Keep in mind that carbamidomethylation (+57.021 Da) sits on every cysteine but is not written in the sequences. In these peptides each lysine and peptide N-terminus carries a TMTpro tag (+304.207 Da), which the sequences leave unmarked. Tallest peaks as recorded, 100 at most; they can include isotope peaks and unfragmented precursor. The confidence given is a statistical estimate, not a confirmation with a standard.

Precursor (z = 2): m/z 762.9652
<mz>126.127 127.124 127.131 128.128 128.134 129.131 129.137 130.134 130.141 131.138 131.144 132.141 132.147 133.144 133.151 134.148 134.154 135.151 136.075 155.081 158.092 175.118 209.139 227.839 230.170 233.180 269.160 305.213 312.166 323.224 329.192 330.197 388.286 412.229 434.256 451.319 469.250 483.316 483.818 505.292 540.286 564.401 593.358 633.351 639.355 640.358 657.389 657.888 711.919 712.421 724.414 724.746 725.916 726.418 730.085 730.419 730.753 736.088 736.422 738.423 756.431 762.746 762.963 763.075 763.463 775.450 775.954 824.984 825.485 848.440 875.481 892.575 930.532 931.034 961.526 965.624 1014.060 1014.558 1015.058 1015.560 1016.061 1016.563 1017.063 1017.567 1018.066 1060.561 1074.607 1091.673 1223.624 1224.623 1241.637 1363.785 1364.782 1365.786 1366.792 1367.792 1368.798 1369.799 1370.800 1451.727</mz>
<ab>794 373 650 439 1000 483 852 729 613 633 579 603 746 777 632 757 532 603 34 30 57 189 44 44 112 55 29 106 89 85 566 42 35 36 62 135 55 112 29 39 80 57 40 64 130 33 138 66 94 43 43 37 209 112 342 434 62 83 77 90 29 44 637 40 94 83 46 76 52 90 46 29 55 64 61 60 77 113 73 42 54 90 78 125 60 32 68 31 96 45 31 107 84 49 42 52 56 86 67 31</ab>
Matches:
#1 EAQSQLIK	90%
Calculated mass: 1523.9168 Da
Error: -0.6 ppm
Share of listed intensity explained: 69%
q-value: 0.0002
Protein: DnaJ homolog subfamily C member 3 (DNAJC3, Q13217)
Position in protein: 143-150
Taxon: Homo sapiens
Observed mass: 1523.916 Da
Order not fixed by the main ion series: S4-Q5
Peak annotations:
ion	m/z
reporter ion	126.127
reporter ion	127.124
reporter ion	127.131
reporter ion	128.128
reporter ion	128.134
reporter ion	129.131
reporter ion	129.137
reporter ion	130.134
reporter ion	130.141
reporter ion	131.138
reporter ion	131.144
reporter ion	132.141
reporter ion	132.147
reporter ion	133.144
reporter ion	133.151
reporter ion	134.148
reporter ion	134.154
reporter ion	135.151
whole tag	305.213
b1	434.256
y1	451.319
b2	505.292
y2	564.401
b3	633.351
p++	762.963
p++ iso1	763.463
b5	848.440
y5	892.575
b6	961.526
b7	1074.607
y7	1091.673

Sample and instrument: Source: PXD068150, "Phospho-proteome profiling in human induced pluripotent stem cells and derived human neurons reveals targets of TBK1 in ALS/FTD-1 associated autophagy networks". The sample material stems from Homo sapiens. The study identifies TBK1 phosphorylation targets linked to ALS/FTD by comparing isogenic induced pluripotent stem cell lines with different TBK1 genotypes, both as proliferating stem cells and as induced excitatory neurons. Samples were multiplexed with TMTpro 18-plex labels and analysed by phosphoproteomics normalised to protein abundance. Recorded for this sample: method: TMTpro 18-plex, Orbitrap HCD MS2. The enzyme used for digestion was trypsin. Ion dissociation was performed by HCD.